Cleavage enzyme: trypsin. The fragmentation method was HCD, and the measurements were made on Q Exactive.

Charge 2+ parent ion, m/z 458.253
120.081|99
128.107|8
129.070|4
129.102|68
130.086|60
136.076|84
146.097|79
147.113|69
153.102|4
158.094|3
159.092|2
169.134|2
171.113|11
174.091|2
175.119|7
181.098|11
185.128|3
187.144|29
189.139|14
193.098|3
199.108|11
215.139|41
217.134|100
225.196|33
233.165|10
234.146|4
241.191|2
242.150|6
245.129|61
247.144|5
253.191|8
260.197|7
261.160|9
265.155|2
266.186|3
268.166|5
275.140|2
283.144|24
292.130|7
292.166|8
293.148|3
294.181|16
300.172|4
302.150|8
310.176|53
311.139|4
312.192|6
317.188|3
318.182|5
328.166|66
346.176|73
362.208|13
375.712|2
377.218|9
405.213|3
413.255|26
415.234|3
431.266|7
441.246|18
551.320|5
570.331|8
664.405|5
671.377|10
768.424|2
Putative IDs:
#1 [+26.0157]-FATIFYK [0.90]
Bonds covered: 5 of 6
Observed mass: 914.491 Da
Order not fixed by the main ion series: I4-F5
Interpreted peaks:
120.081|99 F immonium
128.107|8 none
129.070|4 none
129.102|68 y1-H2O
130.086|60 y1-NH3
136.076|84 Y immonium
146.097|79 a1
147.113|69 y1
153.102|4 none
158.094|3 none
159.092|2 none
169.134|2 none
171.113|11 none
174.091|2 b1
175.119|7 none
181.098|11 none
185.128|3 none
187.144|29 internal TI-CO
189.139|14 none
193.098|3 none
199.108|11 none
215.139|41 internal TI
217.134|100 a2
225.196|33 none
233.165|10 internal IF-CO
234.146|4 none
241.191|2 none
242.150|6 none
245.129|61 b2
247.144|5 none
253.191|8 none
260.197|7 none
261.160|9 internal IF
265.155|2 none
266.186|3 none
268.166|5 none
275.140|2 none
283.144|24 internal FY-CO
292.130|7 none
292.166|8 y2-H2O
293.148|3 y2-NH3
294.181|16 none
300.172|4 none
302.150|8 none
310.176|53 y2
311.139|4 internal FY
312.192|6 none
317.188|3 none
318.182|5 a3
328.166|66 b3-H2O
346.176|73 b3
362.208|13 internal TIF
375.712|2 none
377.218|9 none
405.213|3 none
413.255|26 none
415.234|3 none
431.266|7 none
441.246|18 b4-H2O
551.320|5 none
570.331|8 y4
664.405|5 none
671.377|10 y5
768.424|2 none